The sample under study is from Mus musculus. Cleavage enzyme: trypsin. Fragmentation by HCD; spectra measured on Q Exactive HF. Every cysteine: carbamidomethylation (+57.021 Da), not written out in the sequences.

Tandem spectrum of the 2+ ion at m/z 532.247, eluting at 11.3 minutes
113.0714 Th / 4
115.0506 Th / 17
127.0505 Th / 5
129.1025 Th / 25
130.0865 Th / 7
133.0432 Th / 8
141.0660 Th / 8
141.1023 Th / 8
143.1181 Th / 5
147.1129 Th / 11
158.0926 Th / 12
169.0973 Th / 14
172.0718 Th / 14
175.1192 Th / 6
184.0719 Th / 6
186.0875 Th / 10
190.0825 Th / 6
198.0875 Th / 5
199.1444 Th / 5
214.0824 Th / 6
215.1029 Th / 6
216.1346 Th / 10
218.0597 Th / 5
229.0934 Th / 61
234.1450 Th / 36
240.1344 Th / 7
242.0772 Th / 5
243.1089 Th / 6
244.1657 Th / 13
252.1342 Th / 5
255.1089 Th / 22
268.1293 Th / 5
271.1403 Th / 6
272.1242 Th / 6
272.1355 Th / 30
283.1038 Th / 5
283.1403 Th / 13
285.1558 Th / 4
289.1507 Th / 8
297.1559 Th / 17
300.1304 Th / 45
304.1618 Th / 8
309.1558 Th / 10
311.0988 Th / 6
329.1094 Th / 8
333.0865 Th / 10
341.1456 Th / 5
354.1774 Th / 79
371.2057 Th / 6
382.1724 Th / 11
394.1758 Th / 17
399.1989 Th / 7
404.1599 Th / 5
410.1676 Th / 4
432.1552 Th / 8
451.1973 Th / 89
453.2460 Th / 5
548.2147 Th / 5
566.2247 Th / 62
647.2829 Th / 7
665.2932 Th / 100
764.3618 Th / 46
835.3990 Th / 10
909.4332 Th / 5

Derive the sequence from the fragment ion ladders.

For precursor m/z 532.247 and charge 2+: neutral mass 1062.479 Da.

y series, read from the C-terminus, starting from water plus a proton (19.018):
y1 147.1129: +128.0951 = K
y2 234.1450: +87.0321 = S
y3 394.1758: +160.0308 = C(+57.02)
y4 451.1973: +57.0215 = G
y5 566.2247: +115.0274 = D
y6 665.2932: +99.0685 = V
y7 764.3618: +99.0686 = V
y8 835.3990: +71.0372 = A
Taking the last y ion from MH+ leaves 228.09 = a mass that would fit M + P, or N + N

b series from the N-terminal end, starting value H+ (1.007):
b 115.0506: +114.0433 = perhaps N, or G + G
b 229.0934: +114.0428 = N
b 300.1304: +71.0370 = A
b 399.1989: +99.0685 = V

Putting the steps together: (114.0433 Da)NAVVDGCSK. This is not a full sequence.

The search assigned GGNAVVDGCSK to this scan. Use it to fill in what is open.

114.0433: GG, 114.043 by calculation
Total: 1062.476 Da calculated, 1062.479 Da from the precursor.

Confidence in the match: very strong, 99%
Peak annotations: {"y6": 665.2932, "y4": 451.1973, "y5": 566.2247, "b3": 229.0934, "y7": 764.3618, "b4": 300.1304, "y2": 234.1450, "a4": 272.1355, "y1-H2O": 129.1025, "y3": 394.1758, "b2": 115.0506, "internal-GN": 172.0718, "internal-NA-CO": 158.0926, "y1": 147.1129, "b5-NH3": 382.1724, "y2-H2O": 216.1346, "y8": 835.3990, "internal-NA": 186.0875, "internal-DGC": 333.0865, "imm. C(cam)": 133.0432, "internal-VDGC": 432.1552, "y6-H2O": 647.2829, "b5": 399.1989, "y1-NH3": 130.0865, "internal-VDG": 272.1242, "internal-VD": 215.1029, "internal-GNA": 243.1089, "a5": 371.2057, "y5-H2O": 548.2147, "internal-GC": 218.0597, "b4-NH3": 283.1038, "internal-VV": 199.1444, "internal-NAV": 285.1558}